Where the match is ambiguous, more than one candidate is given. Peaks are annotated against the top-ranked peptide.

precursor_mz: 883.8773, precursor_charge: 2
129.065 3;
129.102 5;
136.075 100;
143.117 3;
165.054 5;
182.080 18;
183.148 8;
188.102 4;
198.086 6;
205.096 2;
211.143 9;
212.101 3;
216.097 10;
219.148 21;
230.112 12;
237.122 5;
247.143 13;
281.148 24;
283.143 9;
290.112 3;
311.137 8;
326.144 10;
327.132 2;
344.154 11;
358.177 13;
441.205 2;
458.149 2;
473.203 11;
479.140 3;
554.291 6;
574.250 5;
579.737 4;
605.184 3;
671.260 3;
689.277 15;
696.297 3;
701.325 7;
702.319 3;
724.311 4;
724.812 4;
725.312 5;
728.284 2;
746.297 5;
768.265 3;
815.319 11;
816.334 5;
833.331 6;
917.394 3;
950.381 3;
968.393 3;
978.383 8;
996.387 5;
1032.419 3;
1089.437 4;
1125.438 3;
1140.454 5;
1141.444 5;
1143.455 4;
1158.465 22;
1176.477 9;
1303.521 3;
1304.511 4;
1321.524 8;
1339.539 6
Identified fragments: y1 182.08, y2 281.15, b2 216.10, b3 344.15, b4 441.21, b5 554.29, b6 701.33, b8 917.39, b9 1032.42, b10 1089.44, b11 1176.48, b12 1339.54, b2-H2O 198.09, b3-H2O 326.14, b3-NH3 327.13, b11-H2O 1158.47, b12-H2O 1321.52, a2 188.10, internal PI-CO 183.15, internal PI 211.14, internal TQ-H2O 212.10, internal FV-CO 219.15, internal TQ 230.11, internal FV 247.14, internal YF-CO 283.14, internal YF 311.14, internal PIM[Oxidation] 358.18, internal PIM[Oxidation]D 473.20, internal M[Oxidation]DTD 479.14, internal PIM[Oxidation]DT 574.25, internal PIM[Oxidation]DTD 689.28, imm Y 136.08
Candidates:
  NTQPIM[Oxidation]DTDGSYFVY (99%)
Modifications: oxidation on M6
Explained intensity: 75%
Bond coverage: 12 of 14
Observed mass: 1765.740 Da
Order not shown by the fragments: N1-T2, D7-T8

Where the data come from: Proteolysis was carried out with trypsin. MS/MS on Q Exactive, fragmentation by HCD.